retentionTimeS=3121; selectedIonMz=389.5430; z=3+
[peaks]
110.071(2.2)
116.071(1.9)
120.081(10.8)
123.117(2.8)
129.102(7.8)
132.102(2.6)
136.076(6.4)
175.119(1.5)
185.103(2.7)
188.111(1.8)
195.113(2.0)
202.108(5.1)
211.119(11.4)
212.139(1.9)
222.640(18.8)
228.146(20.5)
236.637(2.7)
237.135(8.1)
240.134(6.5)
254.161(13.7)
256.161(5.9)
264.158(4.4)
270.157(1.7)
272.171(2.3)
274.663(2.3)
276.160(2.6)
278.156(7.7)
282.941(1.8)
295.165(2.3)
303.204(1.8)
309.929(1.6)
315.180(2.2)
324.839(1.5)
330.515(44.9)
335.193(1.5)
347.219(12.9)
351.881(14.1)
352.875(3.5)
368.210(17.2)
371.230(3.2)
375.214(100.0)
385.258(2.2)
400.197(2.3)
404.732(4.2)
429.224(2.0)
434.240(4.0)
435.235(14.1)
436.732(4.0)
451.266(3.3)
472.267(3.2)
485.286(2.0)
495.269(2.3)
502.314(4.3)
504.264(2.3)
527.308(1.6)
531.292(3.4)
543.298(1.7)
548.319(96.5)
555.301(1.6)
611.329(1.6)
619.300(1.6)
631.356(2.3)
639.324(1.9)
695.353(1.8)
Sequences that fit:
1. ARFPM(ox)PRYI, probability 99%
Modifications: oxidation on M5 | Elemental formula: C54H83N15O12S | Monoisotopic mass: 1165.6066 Da | Intensity explained: 61% | Backbone bonds with an ion: 7 of 8 | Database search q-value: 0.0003 | Source protein: Protein transport protein Sec23B (SEC23B, Q15437) | Taxon: Homo sapiens | Precursor neutral mass: 1165.607 Da | Order not shown by the fragments: A1-R2
Fragment matches: 120.08: immonium F; 132.10: y1; 136.08: immonium Y; 188.11: b3++; 211.12: b2-NH3; 228.15: b2; 236.64: b4++; 254.16: internal-PR; 274.66: y4++; 295.17: y2; 347.22: a3; 368.21: parent-CH4SO+++; 375.21: b3; 434.24: y3-NH3; 436.73: b7++; 451.27: y3; 472.27: b4; 531.29: y4-NH3; 548.32: y4; 555.30: b5-CH4SO; 619.30: b5; 631.36: y5-CH4SO; 695.35: y5

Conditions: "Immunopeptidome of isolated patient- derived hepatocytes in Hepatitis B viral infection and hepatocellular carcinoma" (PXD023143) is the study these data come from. This sample is of Homo sapiens origin. The sample: extract: HLA-I bound peptides (immunoprecipitation). The peptides under study were measured in the absence of a protease digestion step. Instrument: Orbitrap Fusion Lumos, HCD.